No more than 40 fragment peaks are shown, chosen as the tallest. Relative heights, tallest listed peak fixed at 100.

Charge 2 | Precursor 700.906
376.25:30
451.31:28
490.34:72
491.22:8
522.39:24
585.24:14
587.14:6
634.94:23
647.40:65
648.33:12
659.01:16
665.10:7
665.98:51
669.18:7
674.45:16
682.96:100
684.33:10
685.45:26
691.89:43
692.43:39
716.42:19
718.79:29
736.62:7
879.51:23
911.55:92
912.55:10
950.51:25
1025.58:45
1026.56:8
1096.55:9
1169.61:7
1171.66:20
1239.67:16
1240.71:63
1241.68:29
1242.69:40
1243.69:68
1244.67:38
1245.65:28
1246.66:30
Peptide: (+304.21)-ANPEYAK(+304.21), 99%
Explained intensity: 38% | Bond coverage: 5 of 6 | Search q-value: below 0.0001
Fragment matches:
911.55 y5
490.34 b2
1025.58 y6
691.89 precursor-H2O^2+
376.25 b1
451.31 y1
685.45 y3
950.51 b6
522.39 y2
879.51 b5
716.42 b4
912.55 y5 13C
491.22 b2 13C
1026.56 y6 13C

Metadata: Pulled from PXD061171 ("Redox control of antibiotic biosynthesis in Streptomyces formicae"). Organism(s): Streptomyces formicae. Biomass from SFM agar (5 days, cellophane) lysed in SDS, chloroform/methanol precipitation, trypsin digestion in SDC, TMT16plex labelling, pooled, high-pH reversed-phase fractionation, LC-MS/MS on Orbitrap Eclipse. Conditions of this sample: material: whole-cell biomass; medium: SFM agar; time: 5 days growth. The peptides result from digestion with trypsin. The measurements used Orbitrap Eclipse as the mass spectrometer and CID for fragmentation. Expect fragment mass errors of up to 0.5 m/z.